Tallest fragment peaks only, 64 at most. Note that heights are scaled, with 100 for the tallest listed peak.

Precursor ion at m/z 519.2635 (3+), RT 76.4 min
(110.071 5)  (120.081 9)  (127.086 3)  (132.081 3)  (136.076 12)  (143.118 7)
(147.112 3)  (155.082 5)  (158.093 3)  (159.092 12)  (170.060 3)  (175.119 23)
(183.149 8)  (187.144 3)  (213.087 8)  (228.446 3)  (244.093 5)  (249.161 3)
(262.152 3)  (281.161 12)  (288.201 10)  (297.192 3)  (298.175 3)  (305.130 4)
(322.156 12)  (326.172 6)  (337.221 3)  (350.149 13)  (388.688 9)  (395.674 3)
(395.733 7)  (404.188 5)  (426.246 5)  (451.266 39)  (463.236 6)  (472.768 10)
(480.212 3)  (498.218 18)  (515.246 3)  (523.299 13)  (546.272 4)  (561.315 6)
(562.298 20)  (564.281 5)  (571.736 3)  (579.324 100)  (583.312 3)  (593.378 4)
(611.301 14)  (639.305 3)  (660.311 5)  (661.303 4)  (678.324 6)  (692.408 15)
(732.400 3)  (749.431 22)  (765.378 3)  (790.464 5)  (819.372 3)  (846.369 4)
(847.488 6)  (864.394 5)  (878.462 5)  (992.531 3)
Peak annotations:
579.324 y4
451.266 y3
175.119 y1
749.431 y6
562.298 y4-NH3
692.408 y5
350.149 b2
136.076 Y immonium
159.092 W immonium
322.156 a2
288.201 y2
561.315 y4-H2O
678.324 b5
463.236 b3
244.093 internal-NE
864.394 b7
660.311 b5-H2O
564.281 b4
661.303 b5-NH3
546.272 b4-H2O
732.400 y6-NH3
158.093 y1-NH3
Hits:
1. WYLTNEGIQYLR - strong
Modified residues: none
Bond coverage: 10 of 11
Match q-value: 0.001
Termini: one end was not made by the enzyme
Residues whose order the peaks leave open: W1-Y2

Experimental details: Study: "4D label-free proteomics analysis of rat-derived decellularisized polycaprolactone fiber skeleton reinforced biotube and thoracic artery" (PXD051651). The sample derives from Rattus norvegicus. Sample details: material: decellularized polycaprolactone fiber reinforced biotube. The digest was prepared with trypsin. The peptide ions were fragmented by HCD; the mass spectrometer was Orbitrap Fusion.